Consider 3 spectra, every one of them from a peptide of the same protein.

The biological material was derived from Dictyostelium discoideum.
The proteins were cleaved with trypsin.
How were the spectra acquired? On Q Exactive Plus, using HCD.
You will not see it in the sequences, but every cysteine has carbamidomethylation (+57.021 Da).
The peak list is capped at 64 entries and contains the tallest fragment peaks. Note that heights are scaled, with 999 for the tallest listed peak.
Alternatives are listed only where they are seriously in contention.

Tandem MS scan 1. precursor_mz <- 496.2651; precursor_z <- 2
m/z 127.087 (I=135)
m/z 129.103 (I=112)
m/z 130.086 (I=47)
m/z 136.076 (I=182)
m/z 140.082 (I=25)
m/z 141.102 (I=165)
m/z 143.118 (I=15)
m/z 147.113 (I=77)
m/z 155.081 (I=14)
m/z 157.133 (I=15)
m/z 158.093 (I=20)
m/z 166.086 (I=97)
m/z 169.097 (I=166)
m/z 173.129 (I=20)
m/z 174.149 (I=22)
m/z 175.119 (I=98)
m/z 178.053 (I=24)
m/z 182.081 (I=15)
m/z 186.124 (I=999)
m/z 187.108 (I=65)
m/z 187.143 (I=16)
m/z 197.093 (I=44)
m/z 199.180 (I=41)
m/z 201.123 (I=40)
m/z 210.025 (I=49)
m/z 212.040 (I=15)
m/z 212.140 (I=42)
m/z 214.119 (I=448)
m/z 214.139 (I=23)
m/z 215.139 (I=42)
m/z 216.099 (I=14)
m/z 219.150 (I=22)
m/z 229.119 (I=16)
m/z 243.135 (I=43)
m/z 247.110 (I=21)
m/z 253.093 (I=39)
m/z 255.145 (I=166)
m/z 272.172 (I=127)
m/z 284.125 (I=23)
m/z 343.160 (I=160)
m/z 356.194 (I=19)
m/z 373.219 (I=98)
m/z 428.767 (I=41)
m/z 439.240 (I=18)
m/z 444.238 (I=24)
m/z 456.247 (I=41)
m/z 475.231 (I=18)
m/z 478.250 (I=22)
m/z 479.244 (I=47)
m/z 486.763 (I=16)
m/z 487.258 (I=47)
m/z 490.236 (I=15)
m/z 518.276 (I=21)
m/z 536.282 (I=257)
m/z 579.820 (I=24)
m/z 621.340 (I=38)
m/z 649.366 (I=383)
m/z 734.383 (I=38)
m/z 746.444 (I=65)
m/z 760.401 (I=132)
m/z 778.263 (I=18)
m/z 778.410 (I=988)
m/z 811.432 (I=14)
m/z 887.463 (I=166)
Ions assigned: {"y1": 175.119, "y2": 272.172, "y3": 373.219, "y4": 536.282, "y5": 649.366, "y6": 778.410, "y7^2": 439.240, "b2": 214.119, "b3": 343.160, "b4": 456.247, "y1-17": 158.093, "y2-17": 255.145, "y3-17": 356.194, "y4-18": 518.276, "y6-18": 760.401, "b2-17": 197.093, "a2": 186.124, "prec-18^2": 487.258, "internal VE-28": 201.123, "internal EL-28": 215.139, "internal VE": 229.119, "internal EL": 243.135, "immonium Y": 136.076}
Likeliest peptide: NVELYTPR, probability 99%

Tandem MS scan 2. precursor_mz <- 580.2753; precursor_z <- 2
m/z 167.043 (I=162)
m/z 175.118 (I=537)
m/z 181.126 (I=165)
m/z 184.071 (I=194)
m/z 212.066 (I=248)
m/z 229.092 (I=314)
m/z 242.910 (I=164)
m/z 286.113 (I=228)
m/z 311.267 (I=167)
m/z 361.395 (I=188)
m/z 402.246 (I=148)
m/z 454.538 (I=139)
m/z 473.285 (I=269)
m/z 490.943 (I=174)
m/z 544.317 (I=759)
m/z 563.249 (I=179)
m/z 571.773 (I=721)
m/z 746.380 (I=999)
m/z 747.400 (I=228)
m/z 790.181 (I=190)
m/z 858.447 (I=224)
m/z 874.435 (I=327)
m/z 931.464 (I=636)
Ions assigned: {"y1": 175.118, "y3": 402.246, "y4": 473.285, "y5": 544.317, "y7": 746.380, "y8": 874.435, "y9": 931.464, "b2": 229.092, "b3": 286.113, "b2-17": 212.066, "prec-17^2": 571.773}
Likeliest peptide: NNGQSDAALNR, probability 99%

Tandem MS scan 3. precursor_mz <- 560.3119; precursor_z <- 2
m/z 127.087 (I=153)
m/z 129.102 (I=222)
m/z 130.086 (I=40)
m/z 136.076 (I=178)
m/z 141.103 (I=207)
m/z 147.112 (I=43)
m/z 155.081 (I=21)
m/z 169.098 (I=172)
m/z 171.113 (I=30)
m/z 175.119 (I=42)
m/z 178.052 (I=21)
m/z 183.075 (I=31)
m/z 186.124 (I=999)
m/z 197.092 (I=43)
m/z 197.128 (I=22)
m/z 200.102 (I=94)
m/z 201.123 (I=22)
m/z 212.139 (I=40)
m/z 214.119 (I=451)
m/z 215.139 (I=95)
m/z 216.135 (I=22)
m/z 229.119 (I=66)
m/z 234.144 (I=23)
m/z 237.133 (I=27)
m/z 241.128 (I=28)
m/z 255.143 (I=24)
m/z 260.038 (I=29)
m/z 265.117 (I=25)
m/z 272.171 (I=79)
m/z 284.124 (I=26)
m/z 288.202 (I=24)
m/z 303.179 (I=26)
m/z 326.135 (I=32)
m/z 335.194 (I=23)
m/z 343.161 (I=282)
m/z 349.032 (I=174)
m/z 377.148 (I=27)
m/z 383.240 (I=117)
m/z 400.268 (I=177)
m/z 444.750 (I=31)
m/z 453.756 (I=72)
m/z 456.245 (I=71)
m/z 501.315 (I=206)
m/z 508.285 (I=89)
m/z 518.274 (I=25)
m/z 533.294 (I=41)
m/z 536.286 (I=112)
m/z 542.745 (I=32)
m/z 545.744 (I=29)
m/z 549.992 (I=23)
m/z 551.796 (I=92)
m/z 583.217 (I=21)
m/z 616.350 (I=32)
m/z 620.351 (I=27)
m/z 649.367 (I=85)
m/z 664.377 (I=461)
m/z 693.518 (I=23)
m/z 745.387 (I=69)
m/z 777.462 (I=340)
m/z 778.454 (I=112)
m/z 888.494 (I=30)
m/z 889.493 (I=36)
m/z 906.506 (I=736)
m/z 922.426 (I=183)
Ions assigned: {"y1": 147.112, "y3": 400.268, "y4": 501.315, "y5": 664.377, "y6": 777.462, "y7": 906.506, "y7^2": 453.756, "b2": 214.119, "b3": 343.161, "b4": 456.245, "y1-18": 129.102, "y1-17": 130.086, "y3-17": 383.240, "y7-18": 888.494, "y7-18^2": 444.750, "b2-17": 197.092, "b3-17": 326.135, "a2": 186.124, "prec-17^2": 551.796, "internal VE-28": 201.123, "internal VE": 229.119, "internal YT": 265.117, "internal YTPR": 518.274, "immonium Y": 136.076}
Likeliest peptide: NVELYTPRK, probability 99%

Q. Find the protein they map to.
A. Small ribosomal subunit protein eS21 (rps21, Q54BN4).

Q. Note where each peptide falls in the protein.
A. NVELYTPR (5-12), NVELYTPRK (5-13), NNGQSDAALNR (57-67).

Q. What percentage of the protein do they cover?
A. 20/78 residues (26%).